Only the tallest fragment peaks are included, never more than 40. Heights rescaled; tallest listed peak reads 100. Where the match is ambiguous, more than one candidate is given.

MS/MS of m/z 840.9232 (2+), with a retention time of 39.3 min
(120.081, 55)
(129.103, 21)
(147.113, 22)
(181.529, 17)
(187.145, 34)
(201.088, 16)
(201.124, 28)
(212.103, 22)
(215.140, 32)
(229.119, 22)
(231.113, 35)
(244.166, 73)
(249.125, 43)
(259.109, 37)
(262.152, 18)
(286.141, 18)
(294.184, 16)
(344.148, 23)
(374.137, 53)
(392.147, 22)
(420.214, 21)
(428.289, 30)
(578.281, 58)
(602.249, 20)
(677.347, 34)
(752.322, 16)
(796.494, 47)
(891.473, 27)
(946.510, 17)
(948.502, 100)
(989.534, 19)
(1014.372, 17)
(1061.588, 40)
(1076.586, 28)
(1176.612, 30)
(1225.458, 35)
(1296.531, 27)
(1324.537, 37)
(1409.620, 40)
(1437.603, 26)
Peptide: EFDLDIGTIVGTSGEK, confident
Theoretical neutral mass: 1679.8254 Da; Explained intensity: 58%; Bonds covered: 9 of 15; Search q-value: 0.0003; Neutral mass: 1679.832 Da; Stretches of unproven order: E1-D3, T8-I9, G11-T12, S13-E15
Ions assigned:
(120.081, 55) imm(F)
(129.103, 21) y_1-H2O
(147.113, 22) y_1
(181.529, 17) ?
(187.145, 34) internal-TI-CO
(201.088, 16) ?
(201.124, 28) internal-DL-CO
(212.103, 22) ?
(215.140, 32) internal-TI
(229.119, 22) internal-DL
(231.113, 35) ?
(244.166, 73) ?
(249.125, 43) a_2
(259.109, 37) b_2-H2O
(262.152, 18) ?
(286.141, 18) internal-DIG
(294.184, 16) ?
(344.148, 23) internal-DLD
(374.137, 53) b_3-H2O
(392.147, 22) b_3
(420.214, 21) y_4
(428.289, 30) ?
(578.281, 58) y_6
(602.249, 20) b_5-H2O
(677.347, 34) y_7
(752.322, 16) ?
(796.494, 47) ?
(891.473, 27) y_9
(946.510, 17) ?
(948.502, 100) y_10
(989.534, 19) ?
(1014.372, 17) ?
(1061.588, 40) y_11
(1076.586, 28) ?
(1176.612, 30) y_12
(1225.458, 35) ?
(1296.531, 27) ?
(1324.537, 37) ?
(1409.620, 40) ?
(1437.603, 26) ?

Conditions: Organism: Drosophila melanogaster. The study asks how the ER protein Gore-tex/Osiris23 (Gox) drives nanopore formation in Drosophila olfactory hair cuticle through ER-phagy and endocytosis. Affinity purification mass spectrometry of tagged Gox expressed in S2 cells was used to find interacting proteins, and a PTM analysis mapped Gox ubiquitination sites. Conditions of this sample: strain: Schneider 2 (S2) cells; material: cultured cells; medium: Sf-900II serum-free medium. Protease for the digest: trypsin.